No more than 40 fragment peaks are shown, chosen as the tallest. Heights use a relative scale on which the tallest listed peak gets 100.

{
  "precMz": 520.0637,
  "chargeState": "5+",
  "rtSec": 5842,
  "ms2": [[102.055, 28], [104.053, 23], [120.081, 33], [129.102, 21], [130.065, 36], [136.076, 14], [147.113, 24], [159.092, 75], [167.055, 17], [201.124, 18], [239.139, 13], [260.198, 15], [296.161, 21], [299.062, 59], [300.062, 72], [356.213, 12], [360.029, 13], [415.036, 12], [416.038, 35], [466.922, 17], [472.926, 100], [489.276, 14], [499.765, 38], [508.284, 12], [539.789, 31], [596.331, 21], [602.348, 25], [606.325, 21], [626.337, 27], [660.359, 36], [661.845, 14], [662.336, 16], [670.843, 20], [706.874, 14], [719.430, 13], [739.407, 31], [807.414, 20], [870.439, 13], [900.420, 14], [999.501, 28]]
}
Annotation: y1 at 147.113; y4 at 489.276; y8++ at 499.765; y10++ at 606.325; y11++ at 670.843; b6 at 626.337; b7 at 739.407; b8 at 870.439; b9 at 999.501; y1-H2O at 129.102; y11-H2O++ at 661.845; y11-NH3++ at 662.336; immonium E at 102.055; immonium M at 104.053; immonium W at 159.092
Ranked matches:
- VPRGESLMEWAENVMQIHADRK - 0.90
Modified residues: none
Formula: C111H178N34O34S2
Theoretical neutral mass: 2595.2686 Da
Precursor mass error: +5.2 ppm
Protein: E3 ubiquitin-protein ligase HECTD1 (Hectd1, Q69ZR2)
Neutral mass: 2595.282 Da
Stretches of unproven order: V1-S6, W10-A11, N13-V14, M15-H18, A19-R21

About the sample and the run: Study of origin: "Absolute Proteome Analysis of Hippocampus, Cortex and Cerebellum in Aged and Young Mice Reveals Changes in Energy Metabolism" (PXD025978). The sample is from Mus musculus. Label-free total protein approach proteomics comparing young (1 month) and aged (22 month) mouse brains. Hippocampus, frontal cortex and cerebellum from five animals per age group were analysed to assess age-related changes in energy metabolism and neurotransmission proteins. Conditions of this sample: strain: C57BL/10J; extract: SDS lysate, MED FASP LysC and trypsin digest. Cleaved with trypsin. Acquired on Q Exactive HF with HCD.